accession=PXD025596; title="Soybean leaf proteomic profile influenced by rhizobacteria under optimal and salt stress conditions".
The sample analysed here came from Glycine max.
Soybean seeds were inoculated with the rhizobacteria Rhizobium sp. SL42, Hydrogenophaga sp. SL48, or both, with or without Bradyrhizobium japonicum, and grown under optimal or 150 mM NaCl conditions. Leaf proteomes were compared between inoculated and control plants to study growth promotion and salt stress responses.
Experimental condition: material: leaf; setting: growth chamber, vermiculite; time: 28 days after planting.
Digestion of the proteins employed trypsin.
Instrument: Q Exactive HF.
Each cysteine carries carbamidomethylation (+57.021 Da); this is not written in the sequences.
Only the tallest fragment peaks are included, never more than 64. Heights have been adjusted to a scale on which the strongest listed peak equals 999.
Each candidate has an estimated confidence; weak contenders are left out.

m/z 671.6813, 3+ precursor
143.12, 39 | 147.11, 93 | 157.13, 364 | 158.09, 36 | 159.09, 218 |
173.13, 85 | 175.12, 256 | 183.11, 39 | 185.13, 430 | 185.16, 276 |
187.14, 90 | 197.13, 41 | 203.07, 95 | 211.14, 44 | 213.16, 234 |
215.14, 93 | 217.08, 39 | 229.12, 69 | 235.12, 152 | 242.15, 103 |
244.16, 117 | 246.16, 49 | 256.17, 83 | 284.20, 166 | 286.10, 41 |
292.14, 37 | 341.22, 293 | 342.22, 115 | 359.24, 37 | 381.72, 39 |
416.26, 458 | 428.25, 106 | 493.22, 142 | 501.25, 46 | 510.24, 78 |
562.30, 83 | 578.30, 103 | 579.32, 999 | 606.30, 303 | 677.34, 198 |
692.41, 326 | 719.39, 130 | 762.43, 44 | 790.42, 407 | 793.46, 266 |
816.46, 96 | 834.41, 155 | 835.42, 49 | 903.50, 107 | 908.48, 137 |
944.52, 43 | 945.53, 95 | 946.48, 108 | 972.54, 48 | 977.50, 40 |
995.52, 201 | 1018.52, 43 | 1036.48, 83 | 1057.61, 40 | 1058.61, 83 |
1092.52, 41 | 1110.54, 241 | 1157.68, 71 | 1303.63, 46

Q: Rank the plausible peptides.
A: AIPHGSGGLLDSDTLYGLAR (prob. 90%)

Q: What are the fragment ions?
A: a2 (157.13), y1-NH3 (158.09), y1 (175.12), b2 (185.13), internal TL-CO (187.14), internal TL-H2O (197.13), internal DS (203.07), internal IP (211.14), internal TL (215.14), internal DT (217.08), internal LD (229.12), internal PH (235.12), internal GLA (242.15), y2 (246.16), internal PHG (292.14), y3-NH3 (342.22), y3 (359.24), y4 (416.26), internal PHGSGG (493.22), y5-NH3 (562.30), y5 (579.32), b8 (677.34), y6 (692.41), a9 (762.43), b9 (790.42), y7 (793.46), b10 (903.50), y8 (908.48), y9-H2O (977.50), y9 (995.52), y10-H2O (1092.52), y10 (1110.54), b14-H2O (1303.63)
Likely interfering peptide: IAVIQFQISPPK, 2+, precursor 670.90. Ions: y1 (147.11), y2 (244.16), b3 (284.20), y3 (341.22), y4 (428.25), y7 (816.46), y8 (944.52), y9 (1057.61)